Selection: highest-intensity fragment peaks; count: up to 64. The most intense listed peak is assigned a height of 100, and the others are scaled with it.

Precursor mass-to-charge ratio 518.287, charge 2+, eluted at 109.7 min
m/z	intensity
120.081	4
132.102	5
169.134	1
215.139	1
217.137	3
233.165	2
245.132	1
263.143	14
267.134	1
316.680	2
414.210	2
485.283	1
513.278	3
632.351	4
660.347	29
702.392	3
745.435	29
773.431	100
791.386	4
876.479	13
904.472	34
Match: AARDVFLML
Posterior probability: 0.99
Mods: none
Calculated mass: 1034.5583 Da
Bonds covered: 5 of 8
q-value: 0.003
Taxon: Homo sapiens
Observed mass: 1034.559 Da
Peak assignments: 132.102: y1, 263.143: y2, 414.210: b4, 513.278: b5, 660.347: b6, 773.431: b7, 904.472: b8, 245.132: y2-H2O, 485.283: a5, 632.351: a6, 745.435: a7, 876.479: a8, 120.081: imm(F)

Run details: The sample was prepared from Homo sapiens. Sample details: material: primary tumor tissue (colon); clinical group: colorectal signet ring cell carcinoma; extract: HLA class I peptides (W6/32 immunoprecipitation). The workflow contained no protease digestion step. Acquisition instrument: Orbitrap Ascend.